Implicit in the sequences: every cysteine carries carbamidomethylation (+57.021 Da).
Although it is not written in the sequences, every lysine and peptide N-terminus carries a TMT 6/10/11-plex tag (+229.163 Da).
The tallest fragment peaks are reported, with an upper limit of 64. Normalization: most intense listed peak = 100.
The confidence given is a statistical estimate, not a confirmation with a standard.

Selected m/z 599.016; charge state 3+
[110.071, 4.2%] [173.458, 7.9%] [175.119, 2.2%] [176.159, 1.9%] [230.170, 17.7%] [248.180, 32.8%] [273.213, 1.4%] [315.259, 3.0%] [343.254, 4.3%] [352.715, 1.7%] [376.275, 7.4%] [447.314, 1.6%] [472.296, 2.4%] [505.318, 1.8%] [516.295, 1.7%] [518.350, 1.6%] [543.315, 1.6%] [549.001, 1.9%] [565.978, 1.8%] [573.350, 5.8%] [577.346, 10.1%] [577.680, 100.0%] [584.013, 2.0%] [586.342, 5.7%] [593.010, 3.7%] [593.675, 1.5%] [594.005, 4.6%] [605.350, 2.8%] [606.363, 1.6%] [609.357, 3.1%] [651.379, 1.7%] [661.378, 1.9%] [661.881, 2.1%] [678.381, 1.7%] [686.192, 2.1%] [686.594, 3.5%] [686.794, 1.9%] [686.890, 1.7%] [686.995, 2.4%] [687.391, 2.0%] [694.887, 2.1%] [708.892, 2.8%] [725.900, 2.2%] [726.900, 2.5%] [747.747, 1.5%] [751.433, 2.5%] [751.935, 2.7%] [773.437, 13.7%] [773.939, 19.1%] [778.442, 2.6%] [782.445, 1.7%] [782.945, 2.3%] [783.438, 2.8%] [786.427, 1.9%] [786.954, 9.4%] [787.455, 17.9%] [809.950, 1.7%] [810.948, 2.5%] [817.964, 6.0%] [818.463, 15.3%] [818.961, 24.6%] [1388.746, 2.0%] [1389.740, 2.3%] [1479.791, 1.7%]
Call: LQDAEEM[+15.9949]KK (0.90)
Cleavages seen: 4 of 8; Species: Homo sapiens; Observed mass: 1794.026 Da; Order not fixed by the main ion series: Q2-D3, A4-E5, E6-K8
Peaks accounted for:
[110.071, 4.2%][?] [173.458, 7.9%][?] [175.119, 2.2%][?] [176.159, 1.9%][?] [230.170, 17.7%][cleaved tag] [248.180, 32.8%][?] [273.213, 1.4%][?] [315.259, 3.0%][a1+] [343.254, 4.3%][b1+] [352.715, 1.7%][?] [376.275, 7.4%][y1+] [447.314, 1.6%][?] [472.296, 2.4%][?] [505.318, 1.8%][y4++] [516.295, 1.7%][?] [518.350, 1.6%][?] [543.315, 1.6%][?] [549.001, 1.9%][?] [565.978, 1.8%][?] [573.350, 5.8%][y6-CH4SO++] [577.346, 10.1%][?] [577.680, 100.0%][prec-CH4SO+++] [584.013, 2.0%][?] [586.342, 5.7%][b3+] [593.010, 3.7%][prec-H2O+++] [593.675, 1.5%][?] [594.005, 4.6%][?] [605.350, 2.8%][y6++] [606.363, 1.6%][?] [609.357, 3.1%][?] [651.379, 1.7%][?] [661.378, 1.9%][?] [661.881, 2.1%][?] [678.381, 1.7%][?] [686.192, 2.1%][?] [686.594, 3.5%][?] [686.794, 1.9%][?] [686.890, 1.7%][?] [686.995, 2.4%][?] [687.391, 2.0%][?] [694.887, 2.1%][?] [708.892, 2.8%][?] [725.900, 2.2%][?] [726.900, 2.5%][y8++] [747.747, 1.5%][?] [751.433, 2.5%][?] [751.935, 2.7%][?] [773.437, 13.7%][?] [773.939, 19.1%][?] [778.442, 2.6%][?] [782.445, 1.7%][?] [782.945, 2.3%][?] [783.438, 2.8%][?] [786.427, 1.9%][b5+] [786.954, 9.4%][?] [787.455, 17.9%][?] [809.950, 1.7%][?] [810.948, 2.5%][?] [817.964, 6.0%][?] [818.463, 15.3%][?] [818.961, 24.6%][?] [1388.746, 2.0%][?] [1389.740, 2.3%][?] [1479.791, 1.7%][?]

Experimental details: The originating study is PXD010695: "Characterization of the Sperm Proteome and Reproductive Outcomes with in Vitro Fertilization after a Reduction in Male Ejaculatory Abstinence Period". Material from Homo sapiens was analysed. Sample conditions: material: sperm from semen; clinical group: normal. Digestion enzyme: trypsin. Fragmentation: HCD; instrument: Orbitrap Fusion.